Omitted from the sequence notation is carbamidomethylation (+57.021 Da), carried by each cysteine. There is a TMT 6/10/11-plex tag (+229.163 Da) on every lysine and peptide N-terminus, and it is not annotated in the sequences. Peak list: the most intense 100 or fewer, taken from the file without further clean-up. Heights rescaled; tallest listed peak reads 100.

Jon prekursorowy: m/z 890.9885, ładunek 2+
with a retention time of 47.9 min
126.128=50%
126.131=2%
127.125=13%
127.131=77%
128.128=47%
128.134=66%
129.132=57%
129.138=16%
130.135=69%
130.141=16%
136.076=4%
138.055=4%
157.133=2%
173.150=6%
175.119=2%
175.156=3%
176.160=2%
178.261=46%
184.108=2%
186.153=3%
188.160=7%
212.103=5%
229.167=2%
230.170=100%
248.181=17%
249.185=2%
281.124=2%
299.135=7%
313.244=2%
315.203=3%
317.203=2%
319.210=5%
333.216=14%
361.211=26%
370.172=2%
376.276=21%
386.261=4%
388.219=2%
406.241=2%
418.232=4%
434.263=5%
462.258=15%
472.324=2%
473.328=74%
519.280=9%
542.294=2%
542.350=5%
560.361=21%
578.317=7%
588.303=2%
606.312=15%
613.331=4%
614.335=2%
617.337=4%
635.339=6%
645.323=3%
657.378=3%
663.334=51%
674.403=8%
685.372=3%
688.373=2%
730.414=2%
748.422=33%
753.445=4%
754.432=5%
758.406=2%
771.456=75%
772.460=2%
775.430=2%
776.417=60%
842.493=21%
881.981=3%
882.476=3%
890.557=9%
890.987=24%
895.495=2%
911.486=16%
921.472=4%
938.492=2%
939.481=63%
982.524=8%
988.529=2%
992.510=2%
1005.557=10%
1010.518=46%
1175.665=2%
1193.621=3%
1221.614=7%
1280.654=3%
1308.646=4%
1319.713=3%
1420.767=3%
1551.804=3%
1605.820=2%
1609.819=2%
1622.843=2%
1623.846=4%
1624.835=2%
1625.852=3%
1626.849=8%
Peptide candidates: {"MTGSGIYAPNSPK": "near certain"}
Chemical formula: C73[13C]8H131N17[15N]2O23S
Calculated mass: 1779.9595 Da
Precursor error: +1.7 ppm
Protein match: Pantetheinase (Vnn1, G3I740)
Precursor neutral mass: 1779.962 Da
Order taken from the database: none
Fragment ions: 126.128 -> reporter ion | 126.131 -> reporter ion | 127.125 -> reporter ion | 127.131 -> reporter ion | 128.128 -> reporter ion | 128.134 -> reporter ion | 129.132 -> reporter ion | 129.138 -> reporter ion | 130.135 -> reporter ion | 130.141 -> reporter ion | 136.076 -> Imm-Y | 184.108 -> internal-PN-CO | 212.103 -> internal-PN | 230.170 -> whole tag | 281.124 -> internal-PNS-H2O | 299.135 -> internal-PNS | 333.216 -> a1 | 361.211 -> b1 | 370.172 -> internal-APNS | 376.276 -> y1 | 434.263 -> a2 | 462.258 -> b2 | 473.328 -> y2 | 519.280 -> b3 | 542.350 -> y3-H2O | 560.361 -> y3 | 578.317 -> a4 | 588.303 -> b4-H2O | 606.312 -> b4 | 635.339 -> a5 | 645.323 -> b5-H2O | 657.378 -> y4-NH3 | 663.334 -> b5 | 674.403 -> y4 | 748.422 -> a6 | 753.445 -> y5-H2O | 754.432 -> y5-NH3 | 758.406 -> b6-H2O | 771.456 -> y5 | 772.460 -> y5 13C | 776.417 -> b6 | 842.493 -> y6 | 881.981 -> parent-H2O++ | 882.476 -> parent-H2O++ 13C | 890.987 -> parent++ | 911.486 -> a7 | 921.472 -> b7-H2O | 939.481 -> b7 | 982.524 -> a8 | 988.529 -> y7-NH3 | 992.510 -> b8-H2O | 1005.557 -> y7 | 1010.518 -> b8 | 1175.665 -> y9 | 1193.621 -> a10 | 1221.614 -> b10 | 1280.654 -> a11 | 1308.646 -> b11 | 1319.713 -> y11 | 1420.767 -> y12

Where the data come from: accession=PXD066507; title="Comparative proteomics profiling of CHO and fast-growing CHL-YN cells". This one is from Cricetulus griseus. Sample conditions: tmt channels: CHO-K1-IgG cells, CHL-YN-IgG cells, lung tissue (triplicates); fraction: 12. The proteins were cleaved with trypsin. Acquisition: HCD on Orbitrap Fusion Lumos.